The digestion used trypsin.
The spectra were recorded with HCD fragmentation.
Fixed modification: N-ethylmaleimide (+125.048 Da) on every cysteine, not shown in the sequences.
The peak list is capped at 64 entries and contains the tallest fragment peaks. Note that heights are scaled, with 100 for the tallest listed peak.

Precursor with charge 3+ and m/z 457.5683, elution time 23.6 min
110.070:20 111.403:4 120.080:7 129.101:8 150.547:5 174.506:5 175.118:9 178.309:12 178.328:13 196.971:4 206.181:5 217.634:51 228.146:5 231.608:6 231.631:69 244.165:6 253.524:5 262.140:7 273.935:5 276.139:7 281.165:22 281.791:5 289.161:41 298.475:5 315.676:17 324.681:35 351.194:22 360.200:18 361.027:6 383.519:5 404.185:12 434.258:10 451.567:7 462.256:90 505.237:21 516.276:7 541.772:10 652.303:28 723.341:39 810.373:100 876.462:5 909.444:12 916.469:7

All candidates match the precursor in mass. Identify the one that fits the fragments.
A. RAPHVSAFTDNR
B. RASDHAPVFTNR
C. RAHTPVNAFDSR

A, that is, RAPHVSAFTDNR.

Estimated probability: 99%
Peak assignments:
175.12,y1+
289.16,y2+
404.19,y3+
505.24,y4+
652.30,y5+
723.34,y6+
810.37,y7+
909.44,y8+
228.15,b2+
462.26,b4+
231.63,b4++
281.17,b5++
324.68,b6++
360.20,b7++
541.77,b10++
315.68,b6-H2O++
351.19,b7-H2O++
434.26,a4+
451.57,precursor-H2O+++
110.07,immonium H
120.08,immonium F